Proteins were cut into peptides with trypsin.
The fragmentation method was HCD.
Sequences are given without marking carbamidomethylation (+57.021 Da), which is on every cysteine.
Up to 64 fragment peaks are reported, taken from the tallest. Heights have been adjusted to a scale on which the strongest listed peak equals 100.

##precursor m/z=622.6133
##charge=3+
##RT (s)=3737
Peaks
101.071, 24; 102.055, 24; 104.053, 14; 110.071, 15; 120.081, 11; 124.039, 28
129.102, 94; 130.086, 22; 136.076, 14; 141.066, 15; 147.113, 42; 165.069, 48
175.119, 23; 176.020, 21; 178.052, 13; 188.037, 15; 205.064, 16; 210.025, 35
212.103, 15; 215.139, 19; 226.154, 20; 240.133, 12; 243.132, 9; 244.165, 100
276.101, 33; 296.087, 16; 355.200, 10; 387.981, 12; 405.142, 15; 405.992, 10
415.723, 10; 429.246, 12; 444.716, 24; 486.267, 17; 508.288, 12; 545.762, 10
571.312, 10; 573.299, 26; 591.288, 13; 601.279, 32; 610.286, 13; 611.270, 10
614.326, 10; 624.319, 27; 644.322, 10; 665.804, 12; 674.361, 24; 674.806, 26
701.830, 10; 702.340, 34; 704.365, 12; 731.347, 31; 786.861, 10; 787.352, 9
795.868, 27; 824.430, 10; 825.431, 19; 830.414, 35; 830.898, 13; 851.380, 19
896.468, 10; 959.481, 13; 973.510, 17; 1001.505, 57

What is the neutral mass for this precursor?
Multiplying (m/z − 1.00728) by 3 gives a neutral mass of 1864.818 Da.

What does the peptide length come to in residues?
A total of 16 residues.

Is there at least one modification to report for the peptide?
Yes, specifically oxidation on M1.

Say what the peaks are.
147.11 = y1; 429.25 = y4; 486.27 = y5; 573.30 = y6; 702.34 = y7; 415.72 = y8++; 959.48 = y9; 545.76 = y10++; 610.29 = y11++; 674.81 = y12++; 731.35 = y13++; 795.87 = y14++; 276.10 = b2; 405.14 = b3; 129.10 = y1-H2O; 130.09 = y1-NH3; 601.28 = y11-H2O++; 665.80 = y12-H2O++; 786.86 = y14-H2O++; 787.35 = y14-NH3++; 851.38 = y15-NH3++; 212.10 = b2-CH4SO; 101.07 = imm Q; 102.06 = imm E; 104.05 = imm M

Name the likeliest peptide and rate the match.
M(ox)QEIEEMEKESGPGQK
How sure: confident